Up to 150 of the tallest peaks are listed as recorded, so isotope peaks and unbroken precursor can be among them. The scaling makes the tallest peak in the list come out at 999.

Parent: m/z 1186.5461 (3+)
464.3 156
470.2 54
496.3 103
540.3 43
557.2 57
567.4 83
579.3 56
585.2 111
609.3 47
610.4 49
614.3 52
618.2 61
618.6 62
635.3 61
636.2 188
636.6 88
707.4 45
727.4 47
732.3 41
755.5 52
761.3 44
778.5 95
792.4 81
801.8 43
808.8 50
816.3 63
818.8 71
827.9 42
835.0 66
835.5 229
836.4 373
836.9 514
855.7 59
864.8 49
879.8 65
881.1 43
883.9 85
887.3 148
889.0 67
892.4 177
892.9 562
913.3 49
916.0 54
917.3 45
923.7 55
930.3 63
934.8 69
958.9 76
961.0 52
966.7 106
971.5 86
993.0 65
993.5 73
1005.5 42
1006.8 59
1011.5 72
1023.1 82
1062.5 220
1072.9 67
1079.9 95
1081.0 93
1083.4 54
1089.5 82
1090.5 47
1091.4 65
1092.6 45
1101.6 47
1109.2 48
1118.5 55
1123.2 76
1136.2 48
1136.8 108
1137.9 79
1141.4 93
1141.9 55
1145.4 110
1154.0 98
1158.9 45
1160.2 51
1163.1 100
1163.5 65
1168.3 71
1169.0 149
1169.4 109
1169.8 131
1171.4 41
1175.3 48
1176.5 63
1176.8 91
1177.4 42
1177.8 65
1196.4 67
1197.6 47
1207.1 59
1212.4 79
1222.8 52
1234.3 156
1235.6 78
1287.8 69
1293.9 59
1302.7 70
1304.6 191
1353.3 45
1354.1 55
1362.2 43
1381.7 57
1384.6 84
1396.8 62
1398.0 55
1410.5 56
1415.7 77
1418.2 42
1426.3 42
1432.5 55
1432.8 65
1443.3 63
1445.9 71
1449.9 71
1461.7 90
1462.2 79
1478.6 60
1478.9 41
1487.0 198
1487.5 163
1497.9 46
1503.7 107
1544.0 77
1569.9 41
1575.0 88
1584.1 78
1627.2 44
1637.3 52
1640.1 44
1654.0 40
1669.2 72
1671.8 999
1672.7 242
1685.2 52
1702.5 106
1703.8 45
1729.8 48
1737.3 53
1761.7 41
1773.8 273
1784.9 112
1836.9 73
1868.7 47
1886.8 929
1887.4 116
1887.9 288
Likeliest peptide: EEAAAISETENGDKDAAALPAAQQNGLGGAAGDAMSR
ID confidence: 99%
Modifications: none
Elemental formula: C143H233N45O59S
Intensity explained: 42%
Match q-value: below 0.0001
From protein: Histone deacetylase interacting domain-containing protein (AB1Y20_019359, A0AB34JSG0)
Location: 917-953
Neutral mass: 3556.616 Da
Order not fixed by the main ion series: E1-I6, S7-N11, G12-A18, P20-A21, A22-Q23, A34-R37
Interpreted peaks: 464.3 [y4]; 579.3 [y5]; 636.2 [y6]; 707.4 [y7]; 778.5 [y8]; 835.5 [y9]; 892.4 [y10]; 1005.5 [y11]; 1062.5 [y12]; 1176.5 [y13]; 1304.6 [y14]; 1503.7 [y16]; 1671.8 [y18]; 836.9 [y18 2+]; 1784.9 [y19]; 892.9 [y19 2+]; 1207.1 [y26 2+]; 1487.5 [y31 2+]; 585.2 [b6]; 1145.4 [b11]; 1773.8 [b18]; 887.3 [b18 2+]; 1886.8 [b19]; 1362.2 [b28 2+]; 1461.7 [b31 2+]; 761.3 [y8-NH3]; 1415.7 [y15-NH3]; 883.9 [y19-H2O 2+]; 1672.7 [y18 iso1]

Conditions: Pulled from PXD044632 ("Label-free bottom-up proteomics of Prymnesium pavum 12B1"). The specimen is from Prymnesium parvum. Sample conditions: strain: 12B1; material: lyophilized cell pellet; extract: tryptic peptides (urea/SDS lysate). Protease: trypsin. Instrument = Orbitrap Fusion; fragmentation = CID. Fragment tolerance: 0.5 m/z.